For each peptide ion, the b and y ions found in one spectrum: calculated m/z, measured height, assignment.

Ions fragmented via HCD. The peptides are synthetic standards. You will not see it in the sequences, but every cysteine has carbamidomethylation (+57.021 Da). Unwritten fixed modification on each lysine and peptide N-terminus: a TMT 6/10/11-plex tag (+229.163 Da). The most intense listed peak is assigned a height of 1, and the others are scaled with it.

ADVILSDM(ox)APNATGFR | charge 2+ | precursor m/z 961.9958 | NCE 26
m/z:175.12; rel_int:0.22; annotation:y1
m/z:301.21; rel_int:0.23; annotation:b1
m/z:322.19; rel_int:0.02; annotation:y2
m/z:379.21; rel_int:0.12; annotation:y3
m/z:416.23; rel_int:1.00; annotation:b2
m/z:480.26; rel_int:0.06; annotation:y4
m/z:515.30; rel_int:0.57; annotation:b3
m/z:551.29; rel_int:0.05; annotation:y5
m/z:628.39; rel_int:0.68; annotation:b4
m/z:648.31; rel_int:0.02; annotation:y12 2+
m/z:741.47; rel_int:0.52; annotation:b5
m/z:762.39; rel_int:0.29; annotation:y7
m/z:828.50; rel_int:0.14; annotation:b6
m/z:833.43; rel_int:0.15; annotation:y8
m/z:943.53; rel_int:0.69; annotation:b7
m/z:980.46; rel_int:0.40; annotation:y9
m/z:1090.57; rel_int:0.09; annotation:b8
m/z:1095.49; rel_int:0.08; annotation:y10
m/z:1161.60; rel_int:0.18; annotation:b9
m/z:1182.52; rel_int:0.24; annotation:y11
m/z:1295.60; rel_int:0.23; annotation:y12
m/z:1408.69; rel_int:0.13; annotation:y13
m/z:1443.74; rel_int:0.14; annotation:b12
m/z:1507.76; rel_int:0.16; annotation:y14
m/z:1544.78; rel_int:0.02; annotation:b13
m/z:1622.78; rel_int:0.06; annotation:y15
m/z:1748.87; rel_int:0.03; annotation:b15

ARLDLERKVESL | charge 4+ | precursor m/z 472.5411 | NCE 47
m/z:132.10; rel_int:0.25; annotation:y1
m/z:219.13; rel_int:0.16; annotation:y2
m/z:229.16; rel_int:0.37; annotation:b2 2+
m/z:285.70; rel_int:0.02; annotation:b3 2+
m/z:301.21; rel_int:0.16; annotation:b1
m/z:343.21; rel_int:1.00; annotation:b4 2+
m/z:361.89; rel_int:0.05; annotation:b7 3+
m/z:399.76; rel_int:0.08; annotation:b5 2+
m/z:464.28; rel_int:0.14; annotation:b6 2+
m/z:480.81; rel_int:0.01; annotation:y6 2+
m/z:542.33; rel_int:0.11; annotation:b7 2+
m/z:545.33; rel_int:0.08; annotation:y7 2+
m/z:601.87; rel_int:0.04; annotation:y8 2+
m/z:659.38; rel_int:0.03; annotation:y9 2+
m/z:685.42; rel_int:0.03; annotation:b4
m/z:715.92; rel_int:0.01; annotation:y10 2+
m/z:927.55; rel_int:0.02; annotation:b6
m/z:1083.65; rel_int:0.02; annotation:b7

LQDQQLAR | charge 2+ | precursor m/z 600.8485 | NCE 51
m/z:175.12; rel_int:0.99; annotation:y1
m/z:246.16; rel_int:0.18; annotation:y2
m/z:343.25; rel_int:0.60; annotation:b1
m/z:359.24; rel_int:0.05; annotation:y3
m/z:471.31; rel_int:0.48; annotation:b2
m/z:487.30; rel_int:0.05; annotation:y4
m/z:586.34; rel_int:1.00; annotation:b3
m/z:615.36; rel_int:0.31; annotation:y5
m/z:714.40; rel_int:0.27; annotation:b4
m/z:730.38; rel_int:0.02; annotation:y6
m/z:842.46; rel_int:0.07; annotation:b5
m/z:858.44; rel_int:0.04; annotation:y7

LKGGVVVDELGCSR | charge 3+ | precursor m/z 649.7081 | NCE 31
m/z:175.12; rel_int:0.12; annotation:y1
m/z:262.15; rel_int:0.04; annotation:y2
m/z:343.25; rel_int:0.08; annotation:b1
m/z:350.76; rel_int:0.10; annotation:b2 2+
m/z:379.27; rel_int:0.07; annotation:b3 2+
m/z:407.78; rel_int:0.19; annotation:b4 2+
m/z:457.32; rel_int:0.64; annotation:b5 2+
m/z:479.20; rel_int:0.15; annotation:y4
m/z:506.85; rel_int:0.65; annotation:b6 2+
m/z:556.38; rel_int:0.41; annotation:b7 2+
m/z:592.29; rel_int:0.28; annotation:y5
m/z:613.90; rel_int:1.00; annotation:b8 2+
m/z:678.42; rel_int:0.69; annotation:b9 2+
m/z:721.33; rel_int:0.55; annotation:y6
m/z:734.96; rel_int:0.19; annotation:b10 2+
m/z:763.47; rel_int:0.19; annotation:b11 2+
m/z:802.93; rel_int:0.18; annotation:y13 2+
m/z:814.56; rel_int:0.02; annotation:b4
m/z:836.36; rel_int:0.35; annotation:y7
m/z:843.49; rel_int:0.07; annotation:b12 2+
m/z:887.00; rel_int:0.08; annotation:b13 2+
m/z:913.62; rel_int:0.07; annotation:b5
m/z:935.43; rel_int:0.33; annotation:y8
m/z:1012.69; rel_int:0.04; annotation:b6
m/z:1034.49; rel_int:0.22; annotation:y9
m/z:1133.56; rel_int:0.04; annotation:y10
m/z:1190.58; rel_int:0.04; annotation:y11
m/z:1247.60; rel_int:0.08; annotation:y12

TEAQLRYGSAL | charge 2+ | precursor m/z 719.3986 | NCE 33
m/z:132.10; rel_int:0.08; annotation:y1
m/z:203.14; rel_int:0.23; annotation:y2
m/z:290.17; rel_int:0.11; annotation:y3
m/z:331.22; rel_int:0.35; annotation:b1
m/z:460.26; rel_int:0.72; annotation:b2
m/z:464.77; rel_int:0.79; annotation:b6 2+
m/z:510.26; rel_int:0.12; annotation:y5
m/z:531.30; rel_int:0.40; annotation:b3
m/z:546.31; rel_int:0.15; annotation:b7 2+
m/z:574.82; rel_int:0.15; annotation:b8 2+
m/z:618.33; rel_int:0.46; annotation:b9 2+
m/z:653.85; rel_int:1.00; annotation:b10 2+
m/z:659.36; rel_int:0.73; annotation:b4
m/z:666.36; rel_int:0.26; annotation:y6
m/z:772.44; rel_int:0.45; annotation:b5
m/z:779.44; rel_int:0.20; annotation:y7
m/z:907.50; rel_int:0.19; annotation:y8
m/z:978.54; rel_int:0.77; annotation:y9
m/z:1107.58; rel_int:0.47; annotation:y10

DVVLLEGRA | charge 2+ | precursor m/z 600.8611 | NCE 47
m/z:246.16; rel_int:0.05; annotation:y2
m/z:303.18; rel_int:0.53; annotation:y3
m/z:345.20; rel_int:0.95; annotation:b1
m/z:432.22; rel_int:0.06; annotation:y4
m/z:444.27; rel_int:0.75; annotation:b2
m/z:543.33; rel_int:1.00; annotation:b3
m/z:545.30; rel_int:0.07; annotation:y5
m/z:556.34; rel_int:0.01; annotation:b8 2+
m/z:656.42; rel_int:0.53; annotation:b4
m/z:658.39; rel_int:0.06; annotation:y6
m/z:757.46; rel_int:0.05; annotation:y7
m/z:769.50; rel_int:0.08; annotation:b5
m/z:856.53; rel_int:0.15; annotation:y8
m/z:898.54; rel_int:0.03; annotation:b6